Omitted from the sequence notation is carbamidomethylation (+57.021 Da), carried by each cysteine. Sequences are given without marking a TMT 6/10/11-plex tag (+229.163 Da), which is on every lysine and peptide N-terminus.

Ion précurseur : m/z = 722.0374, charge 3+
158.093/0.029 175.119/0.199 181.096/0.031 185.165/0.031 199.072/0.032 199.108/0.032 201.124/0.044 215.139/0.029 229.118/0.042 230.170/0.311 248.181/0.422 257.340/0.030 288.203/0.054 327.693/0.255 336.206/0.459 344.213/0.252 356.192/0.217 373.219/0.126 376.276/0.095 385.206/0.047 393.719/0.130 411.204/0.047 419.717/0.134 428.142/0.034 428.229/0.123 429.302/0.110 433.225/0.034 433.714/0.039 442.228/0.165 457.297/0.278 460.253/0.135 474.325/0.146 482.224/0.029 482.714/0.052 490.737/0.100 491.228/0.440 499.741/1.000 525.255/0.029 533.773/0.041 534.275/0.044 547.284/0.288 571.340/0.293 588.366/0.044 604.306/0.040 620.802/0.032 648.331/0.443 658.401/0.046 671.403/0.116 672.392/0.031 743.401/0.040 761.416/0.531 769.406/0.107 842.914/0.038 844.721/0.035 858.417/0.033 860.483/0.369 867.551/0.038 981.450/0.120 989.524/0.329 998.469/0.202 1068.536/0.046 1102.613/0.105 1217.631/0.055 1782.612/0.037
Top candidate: NINM[Oxidation]DNDLEVLTSSPTR, probability 0.90
Formula: C86[13C]4H151N24[15N]O34S; Calculated monoisotopic mass: 2163.0681 Da; Mass error: +10.3 ppm; Cleavages seen: 13 of 16; Organism: Homo sapiens; Neutral mass: 2163.090 Da
Explained peaks: 158.093 = y1-NH3; 175.119 = y1; 181.096 = int(PT-H2O); 199.108 = int(PT); 201.124 = int(DL-CO); 215.139 = int(LT); 229.118 = int(DL); 230.170 = intact tag; 344.213 = b1; 356.192 = y3-NH3; 373.219 = y3; 429.302 = a2; 457.297 = b2; 460.253 = y4; 547.284 = y5; 571.340 = b3; 648.331 = y6; 743.401 = y7-H2O; 761.416 = y7; 769.406 = b5-CH4SO; 860.483 = y8; 989.524 = y9; 998.469 = b7-CH4SO; 1102.613 = y10; 1217.631 = y11

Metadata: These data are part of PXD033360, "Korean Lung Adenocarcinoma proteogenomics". The sample analysed here came from Homo sapiens. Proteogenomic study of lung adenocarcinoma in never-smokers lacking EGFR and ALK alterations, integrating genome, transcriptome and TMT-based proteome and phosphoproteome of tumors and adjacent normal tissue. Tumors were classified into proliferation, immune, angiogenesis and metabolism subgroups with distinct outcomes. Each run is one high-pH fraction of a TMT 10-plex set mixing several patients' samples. Sample conditions: material: lung tissue; clinical group: never-smoker lung adenocarcinoma without EGFR or ALK alteration; extract: tryptic peptides, high-pH reversed-phase fraction, global proteome; fraction: 4. Digest: trypsin. Acquired on Q Exactive with HCD.